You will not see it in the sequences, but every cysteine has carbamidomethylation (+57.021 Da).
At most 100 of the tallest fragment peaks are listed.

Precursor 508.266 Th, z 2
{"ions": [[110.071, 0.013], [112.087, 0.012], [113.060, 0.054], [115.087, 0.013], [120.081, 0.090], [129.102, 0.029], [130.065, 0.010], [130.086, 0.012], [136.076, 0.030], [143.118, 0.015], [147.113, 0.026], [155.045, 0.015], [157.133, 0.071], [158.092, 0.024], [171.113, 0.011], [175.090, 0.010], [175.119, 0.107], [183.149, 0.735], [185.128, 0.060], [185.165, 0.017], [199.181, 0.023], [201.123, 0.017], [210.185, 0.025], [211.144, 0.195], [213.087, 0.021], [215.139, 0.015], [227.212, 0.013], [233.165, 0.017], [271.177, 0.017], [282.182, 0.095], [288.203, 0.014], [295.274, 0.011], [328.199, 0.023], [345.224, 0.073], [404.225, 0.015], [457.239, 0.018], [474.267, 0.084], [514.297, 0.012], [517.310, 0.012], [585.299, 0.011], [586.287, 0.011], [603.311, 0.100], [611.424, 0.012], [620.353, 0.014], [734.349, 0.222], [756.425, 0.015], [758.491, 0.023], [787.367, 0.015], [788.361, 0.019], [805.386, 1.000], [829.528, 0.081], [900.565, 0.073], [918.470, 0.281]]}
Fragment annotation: imm R-NH3 (112.087), int GL-CO (143.118), int IA-CO (157.133), y1-NH3 (158.092), int GL (171.113), y1 (175.119), a2 (183.149), int IA (185.128), b2 (211.144), y2-NH3 (271.177), b3 (282.182), y2 (288.203), y3-NH3 (328.199), y3 (345.224), y4-NH3 (457.239), y4 (474.267), y5-H2O (585.299), y5-NH3 (586.287), y5 (603.311), y6 (734.349), y7-NH3 (788.361), y7 (805.386), y8 (918.470)
Ranked matches:
- PIAMEEGLR | 0.99
Calculated monoisotopic mass: 1014.5168 Da | Bond coverage: 8 of 8 | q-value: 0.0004 | Specificity: one end was not made by the enzyme

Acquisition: Proteins were subjected to digestion with trypsin. The mass spectrometer used was Orbitrap Exploris 480, with HCD as the fragmentation method.